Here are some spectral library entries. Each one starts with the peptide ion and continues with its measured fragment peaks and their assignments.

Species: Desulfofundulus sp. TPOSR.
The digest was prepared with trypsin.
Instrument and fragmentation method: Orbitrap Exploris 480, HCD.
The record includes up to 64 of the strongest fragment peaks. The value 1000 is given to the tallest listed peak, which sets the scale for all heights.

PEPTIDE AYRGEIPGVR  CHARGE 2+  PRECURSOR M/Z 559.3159
101.0716,146;
102.0552,138 immonium E;
112.0871,135 immonium R-NH3;
115.0870,117;
120.0811,73;
129.1025,144;
136.0762,237 immonium Y;
155.0825,71 internal-PG;
158.0925,170 y1-NH3+;
175.1195,1000 y1+;
207.1136,438 a2+;
226.0833,117;
235.1095,136 b2+;
244.0939,90;
254.1502,76 internal-PGV;
257.1620,100 y2-NH3+;
297.1193,167;
303.1458,106;
315.1304,138;
361.2204,77;
373.2567,70;
391.2120,217 b3+;
411.2368,423 y4-NH3+;
417.1948,79;
428.2636,555 y4+;
433.7484,181 y8-NH3++;
442.2610,128 y8++;
515.2797,97 y9-NH3++;
523.7920,75 y9++;
530.2792,146;
538.3026,89;
541.3492,404 y5+;
541.7947,322;
542.2808,155;
549.2852,75;
550.2986,177 prec-H2O++;
550.8071,270;
577.2829,748 b5+;
659.3222,206;
662.3626,96 a6+;
670.3857,107 y6+;
673.3353,77 b6-NH3+;
687.3822,288;
690.3686,978 b6+;
718.3634,71;
727.4114,832 y7+;
728.3689,148;
728.4005,159;
729.3431,141;
746.3566,310;
798.4193,164;
799.4109,121;
803.4638,207;
815.4406,176;
816.4429,264 a8+;
831.4443,106;
844.4329,467 b8+;
859.4417,125;
860.4482,137;
866.4887,404 y8-NH3+;
874.5078,148;
915.5093,527 a9+;
943.5014,422 b9+;
961.5123,135
Certainty: 90%